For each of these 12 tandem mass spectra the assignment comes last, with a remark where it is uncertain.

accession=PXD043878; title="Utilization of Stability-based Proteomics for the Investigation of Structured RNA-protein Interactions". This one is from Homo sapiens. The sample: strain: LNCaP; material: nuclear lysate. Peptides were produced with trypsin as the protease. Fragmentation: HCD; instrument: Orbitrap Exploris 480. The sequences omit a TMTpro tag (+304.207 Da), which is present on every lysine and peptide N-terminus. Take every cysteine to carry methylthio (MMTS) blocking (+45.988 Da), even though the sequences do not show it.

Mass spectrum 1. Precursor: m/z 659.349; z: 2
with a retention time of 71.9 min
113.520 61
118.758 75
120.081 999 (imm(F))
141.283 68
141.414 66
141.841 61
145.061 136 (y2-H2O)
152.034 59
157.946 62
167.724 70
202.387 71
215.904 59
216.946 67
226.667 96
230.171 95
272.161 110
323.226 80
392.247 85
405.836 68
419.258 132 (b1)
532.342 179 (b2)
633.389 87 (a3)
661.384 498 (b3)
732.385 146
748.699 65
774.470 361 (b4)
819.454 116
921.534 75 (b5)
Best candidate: NIELFFSGS, 98%
PTMs: only the fixed ones
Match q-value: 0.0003
Taxon: Homo sapiens
Observed mass: 1316.683 Da

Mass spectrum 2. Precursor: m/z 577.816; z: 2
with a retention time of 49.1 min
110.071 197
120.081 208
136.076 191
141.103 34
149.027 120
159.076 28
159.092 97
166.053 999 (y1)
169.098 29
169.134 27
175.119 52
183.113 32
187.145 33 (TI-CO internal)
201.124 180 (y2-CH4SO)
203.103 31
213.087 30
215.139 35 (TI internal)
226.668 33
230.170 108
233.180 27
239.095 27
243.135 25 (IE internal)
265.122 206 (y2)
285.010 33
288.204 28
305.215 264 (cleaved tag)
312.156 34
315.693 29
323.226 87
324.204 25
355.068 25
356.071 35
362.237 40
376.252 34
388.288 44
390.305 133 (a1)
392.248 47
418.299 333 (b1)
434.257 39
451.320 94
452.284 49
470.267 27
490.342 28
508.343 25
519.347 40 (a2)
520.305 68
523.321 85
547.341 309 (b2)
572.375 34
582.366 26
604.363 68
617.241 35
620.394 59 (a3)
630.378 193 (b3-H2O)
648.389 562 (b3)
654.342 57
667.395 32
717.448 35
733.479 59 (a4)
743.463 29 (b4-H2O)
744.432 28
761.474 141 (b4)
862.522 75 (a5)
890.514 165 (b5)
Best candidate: IETIEVM(+15.99), 99%
PTMs: oxidation on M7
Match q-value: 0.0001
Taxon: Homo sapiens
Observed mass: 1153.617 Da

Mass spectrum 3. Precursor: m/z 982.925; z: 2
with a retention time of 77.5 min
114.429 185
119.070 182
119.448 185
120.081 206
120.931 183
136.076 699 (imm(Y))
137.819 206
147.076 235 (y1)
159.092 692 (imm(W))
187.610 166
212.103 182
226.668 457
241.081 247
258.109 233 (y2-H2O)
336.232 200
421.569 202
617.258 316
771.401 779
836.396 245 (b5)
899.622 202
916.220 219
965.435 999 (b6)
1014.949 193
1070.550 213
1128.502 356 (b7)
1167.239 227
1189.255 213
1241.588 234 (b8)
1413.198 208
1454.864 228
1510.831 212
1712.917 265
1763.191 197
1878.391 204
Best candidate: GETDEEYLWCIEQ, 85%
PTMs: only the fixed ones
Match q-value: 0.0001
Taxon: Homo sapiens
Observed mass: 1963.835 Da

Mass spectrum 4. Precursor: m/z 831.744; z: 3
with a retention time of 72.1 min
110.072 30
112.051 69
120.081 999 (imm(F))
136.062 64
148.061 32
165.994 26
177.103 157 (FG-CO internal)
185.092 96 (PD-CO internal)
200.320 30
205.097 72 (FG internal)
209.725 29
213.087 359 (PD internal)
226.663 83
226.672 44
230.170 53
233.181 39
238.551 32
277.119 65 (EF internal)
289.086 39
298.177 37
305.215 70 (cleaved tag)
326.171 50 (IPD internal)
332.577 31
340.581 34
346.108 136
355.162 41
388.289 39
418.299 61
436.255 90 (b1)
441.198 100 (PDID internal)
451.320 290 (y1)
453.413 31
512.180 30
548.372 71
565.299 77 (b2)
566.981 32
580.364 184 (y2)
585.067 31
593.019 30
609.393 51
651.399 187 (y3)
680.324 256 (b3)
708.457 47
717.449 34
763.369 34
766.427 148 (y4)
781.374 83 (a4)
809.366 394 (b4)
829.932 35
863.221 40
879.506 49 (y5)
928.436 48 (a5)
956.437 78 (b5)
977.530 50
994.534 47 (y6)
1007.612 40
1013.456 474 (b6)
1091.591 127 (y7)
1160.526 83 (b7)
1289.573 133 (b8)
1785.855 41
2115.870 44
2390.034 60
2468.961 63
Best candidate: MEDEFGFEIPDIDAEK, 99%
PTMs: only the fixed ones
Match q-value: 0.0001
Taxon: Homo sapiens
Observed mass: 2492.210 Da

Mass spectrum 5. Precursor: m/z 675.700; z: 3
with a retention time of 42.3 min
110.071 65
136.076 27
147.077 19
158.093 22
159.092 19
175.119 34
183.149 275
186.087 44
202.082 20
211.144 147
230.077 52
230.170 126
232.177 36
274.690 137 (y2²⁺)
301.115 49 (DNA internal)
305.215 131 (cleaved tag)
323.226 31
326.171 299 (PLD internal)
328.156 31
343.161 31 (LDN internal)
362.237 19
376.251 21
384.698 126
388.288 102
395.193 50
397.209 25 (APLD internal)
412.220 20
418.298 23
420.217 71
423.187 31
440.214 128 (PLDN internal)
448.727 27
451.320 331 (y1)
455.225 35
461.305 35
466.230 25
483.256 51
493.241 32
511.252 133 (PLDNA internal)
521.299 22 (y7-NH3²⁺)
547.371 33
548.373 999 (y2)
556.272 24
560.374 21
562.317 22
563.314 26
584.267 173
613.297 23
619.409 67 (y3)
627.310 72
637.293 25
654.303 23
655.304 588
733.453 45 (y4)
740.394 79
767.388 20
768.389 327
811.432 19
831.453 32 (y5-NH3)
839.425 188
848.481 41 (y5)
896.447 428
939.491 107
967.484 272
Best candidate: CEALAGAPLDNAPK selected as M+1, 90%
PTMs: only the fixed ones
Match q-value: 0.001
Taxon: Homo sapiens
Observed mass: 2024.078 Da (M+1 peak)

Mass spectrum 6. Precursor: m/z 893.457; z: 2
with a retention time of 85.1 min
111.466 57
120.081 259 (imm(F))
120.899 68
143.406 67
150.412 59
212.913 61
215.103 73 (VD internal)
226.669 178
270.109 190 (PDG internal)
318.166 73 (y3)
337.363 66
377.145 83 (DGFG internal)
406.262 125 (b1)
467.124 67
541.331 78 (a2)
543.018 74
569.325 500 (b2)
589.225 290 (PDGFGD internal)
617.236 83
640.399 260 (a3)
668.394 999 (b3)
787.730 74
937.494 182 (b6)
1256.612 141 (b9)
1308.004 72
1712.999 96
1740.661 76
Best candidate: TYVPDGFGDIVDAL, 85%
PTMs: only the fixed ones
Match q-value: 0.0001
Taxon: Homo sapiens
Observed mass: 1784.899 Da

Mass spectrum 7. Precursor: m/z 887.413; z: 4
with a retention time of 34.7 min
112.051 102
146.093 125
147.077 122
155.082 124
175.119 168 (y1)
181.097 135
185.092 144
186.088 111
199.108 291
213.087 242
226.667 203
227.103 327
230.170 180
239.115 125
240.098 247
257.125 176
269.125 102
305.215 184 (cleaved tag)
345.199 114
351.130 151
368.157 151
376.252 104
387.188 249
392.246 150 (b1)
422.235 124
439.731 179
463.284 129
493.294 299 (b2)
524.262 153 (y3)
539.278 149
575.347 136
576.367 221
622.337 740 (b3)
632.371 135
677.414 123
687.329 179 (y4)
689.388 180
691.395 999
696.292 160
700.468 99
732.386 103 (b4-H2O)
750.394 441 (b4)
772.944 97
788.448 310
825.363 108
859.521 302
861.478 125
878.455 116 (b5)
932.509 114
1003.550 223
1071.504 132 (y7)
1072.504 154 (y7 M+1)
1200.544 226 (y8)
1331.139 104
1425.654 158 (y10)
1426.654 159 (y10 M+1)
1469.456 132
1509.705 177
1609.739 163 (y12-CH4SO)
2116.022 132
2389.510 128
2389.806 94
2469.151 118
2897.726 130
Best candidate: STEQQQAAPEPDPSTM(+15.99)TPQEQQQYWYR selected as M+2, 90%
PTMs: oxidation on M16
Taxon: Homo sapiens
Observed mass: 3545.623 Da (M+2 peak)

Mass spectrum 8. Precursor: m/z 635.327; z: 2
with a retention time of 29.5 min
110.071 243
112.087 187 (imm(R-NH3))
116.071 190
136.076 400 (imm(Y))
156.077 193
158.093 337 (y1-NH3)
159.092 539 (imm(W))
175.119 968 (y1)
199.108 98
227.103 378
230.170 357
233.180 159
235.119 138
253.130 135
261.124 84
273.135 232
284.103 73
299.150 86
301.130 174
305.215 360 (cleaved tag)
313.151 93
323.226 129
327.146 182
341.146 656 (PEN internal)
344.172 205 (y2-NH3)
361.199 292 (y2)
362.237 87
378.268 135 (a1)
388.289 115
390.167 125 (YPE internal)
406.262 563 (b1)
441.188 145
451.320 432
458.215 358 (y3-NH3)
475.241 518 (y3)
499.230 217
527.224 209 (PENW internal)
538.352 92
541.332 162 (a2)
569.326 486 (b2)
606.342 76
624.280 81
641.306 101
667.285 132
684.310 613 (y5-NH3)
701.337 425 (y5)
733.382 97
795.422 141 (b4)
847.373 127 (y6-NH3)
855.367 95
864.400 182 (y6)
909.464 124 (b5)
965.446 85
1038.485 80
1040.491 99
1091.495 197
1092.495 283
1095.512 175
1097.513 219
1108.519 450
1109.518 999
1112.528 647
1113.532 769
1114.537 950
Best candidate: TYPENWR, 98%
PTMs: only the fixed ones
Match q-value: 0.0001
Taxon: Homo sapiens
Observed mass: 1268.639 Da

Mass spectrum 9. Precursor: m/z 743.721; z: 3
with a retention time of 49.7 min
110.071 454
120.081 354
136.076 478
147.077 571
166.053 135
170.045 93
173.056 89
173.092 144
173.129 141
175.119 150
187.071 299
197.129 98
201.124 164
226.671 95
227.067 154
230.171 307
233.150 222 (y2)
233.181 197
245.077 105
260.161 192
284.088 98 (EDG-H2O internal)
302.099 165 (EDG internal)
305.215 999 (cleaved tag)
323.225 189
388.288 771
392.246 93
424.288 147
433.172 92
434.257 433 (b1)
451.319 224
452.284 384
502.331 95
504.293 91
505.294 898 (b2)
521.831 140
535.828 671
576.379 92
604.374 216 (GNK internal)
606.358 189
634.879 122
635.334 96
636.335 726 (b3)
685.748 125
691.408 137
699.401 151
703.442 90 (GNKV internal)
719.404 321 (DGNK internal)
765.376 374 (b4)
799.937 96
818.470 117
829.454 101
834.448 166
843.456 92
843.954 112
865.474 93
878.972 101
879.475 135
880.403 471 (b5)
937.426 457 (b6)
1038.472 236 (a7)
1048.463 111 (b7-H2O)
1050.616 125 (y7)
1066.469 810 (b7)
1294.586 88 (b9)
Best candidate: EAMEDGEIDGNKVTL, 99%
PTMs: only the fixed ones
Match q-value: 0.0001
Taxon: Homo sapiens
Observed mass: 2228.141 Da

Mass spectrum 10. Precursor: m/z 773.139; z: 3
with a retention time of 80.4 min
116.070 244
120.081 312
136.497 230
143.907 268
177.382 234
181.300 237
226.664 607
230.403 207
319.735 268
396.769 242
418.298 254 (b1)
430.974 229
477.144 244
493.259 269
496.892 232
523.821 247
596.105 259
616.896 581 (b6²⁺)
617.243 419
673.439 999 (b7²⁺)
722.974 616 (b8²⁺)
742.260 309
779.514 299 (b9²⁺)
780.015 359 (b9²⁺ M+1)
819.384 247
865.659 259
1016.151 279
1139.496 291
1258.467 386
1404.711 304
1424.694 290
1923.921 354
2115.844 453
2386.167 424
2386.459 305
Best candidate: IVPAKDLVLLSEIEVA, 80%
Observed mass: 2316.395 Da

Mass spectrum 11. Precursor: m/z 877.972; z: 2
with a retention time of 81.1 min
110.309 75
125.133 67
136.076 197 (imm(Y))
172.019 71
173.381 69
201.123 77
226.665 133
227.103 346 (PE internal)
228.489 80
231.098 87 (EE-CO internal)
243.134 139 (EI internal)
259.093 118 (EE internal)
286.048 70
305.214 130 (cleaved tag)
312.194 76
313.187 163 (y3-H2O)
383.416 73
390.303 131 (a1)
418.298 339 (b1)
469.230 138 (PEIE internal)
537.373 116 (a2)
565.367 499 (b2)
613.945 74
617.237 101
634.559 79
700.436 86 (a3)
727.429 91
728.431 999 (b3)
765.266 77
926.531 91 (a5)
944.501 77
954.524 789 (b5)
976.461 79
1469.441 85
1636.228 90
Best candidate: IFYPEIEEVQAL, 35%
Observed mass: 1753.929 Da

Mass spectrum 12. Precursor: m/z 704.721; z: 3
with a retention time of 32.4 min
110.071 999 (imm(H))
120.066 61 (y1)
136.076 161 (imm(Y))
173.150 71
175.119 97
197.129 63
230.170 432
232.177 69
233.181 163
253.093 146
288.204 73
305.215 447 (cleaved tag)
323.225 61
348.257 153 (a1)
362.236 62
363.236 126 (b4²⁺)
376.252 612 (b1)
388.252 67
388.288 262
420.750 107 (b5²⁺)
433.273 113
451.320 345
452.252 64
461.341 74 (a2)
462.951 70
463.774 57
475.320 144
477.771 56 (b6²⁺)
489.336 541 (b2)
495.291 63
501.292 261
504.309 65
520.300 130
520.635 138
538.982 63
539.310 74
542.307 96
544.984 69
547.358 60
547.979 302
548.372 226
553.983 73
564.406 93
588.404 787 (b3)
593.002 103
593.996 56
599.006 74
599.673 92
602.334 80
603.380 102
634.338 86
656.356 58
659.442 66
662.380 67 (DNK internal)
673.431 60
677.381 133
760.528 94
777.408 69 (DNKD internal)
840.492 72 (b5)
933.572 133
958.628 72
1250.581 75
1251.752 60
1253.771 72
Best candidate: AIVHDNKDGTYAVT, 99%
PTMs: only the fixed ones
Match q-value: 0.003
Taxon: Homo sapiens
Observed mass: 2111.141 Da